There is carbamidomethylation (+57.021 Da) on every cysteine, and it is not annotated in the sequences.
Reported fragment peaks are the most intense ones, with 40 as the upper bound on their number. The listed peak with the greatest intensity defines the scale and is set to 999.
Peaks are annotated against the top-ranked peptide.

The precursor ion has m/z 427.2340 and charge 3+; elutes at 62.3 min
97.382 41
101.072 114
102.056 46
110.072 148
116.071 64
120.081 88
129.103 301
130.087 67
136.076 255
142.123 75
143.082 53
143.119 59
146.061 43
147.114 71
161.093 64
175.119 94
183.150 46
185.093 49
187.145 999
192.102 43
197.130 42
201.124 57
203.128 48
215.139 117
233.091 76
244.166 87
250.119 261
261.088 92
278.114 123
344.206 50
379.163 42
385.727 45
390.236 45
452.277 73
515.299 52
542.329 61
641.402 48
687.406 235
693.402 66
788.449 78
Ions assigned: y1 +K (147.114), y3 +KD (390.236), y6 +PSL (687.406), y6 2+ (344.206), y7 +T (788.449), b2 +TI (215.139), y1-H2O (129.103), y1-NH3 (130.087), y7-H2O 2+ (385.727), b2-H2O (197.130), a2 (187.145), internal PS (185.093), internal SL (201.124), internal NY-CO (250.119), internal NY (278.114), internal NYT (379.163), imm. Y (136.076)
Peptide: TINYTPSLKDK
Match probability: 99%
Modified residues: none | Chemical formula: C57H94N14O19 | Theoretical neutral mass: 1278.6820 Da | Precursor error: -1.4 ppm | Intensity explained: 64% | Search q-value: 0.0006 | Neutral mass: 1278.680 Da

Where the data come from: Enzyme: trypsin. The fragmentation method was HCD, and the measurements were made on Q Exactive HF.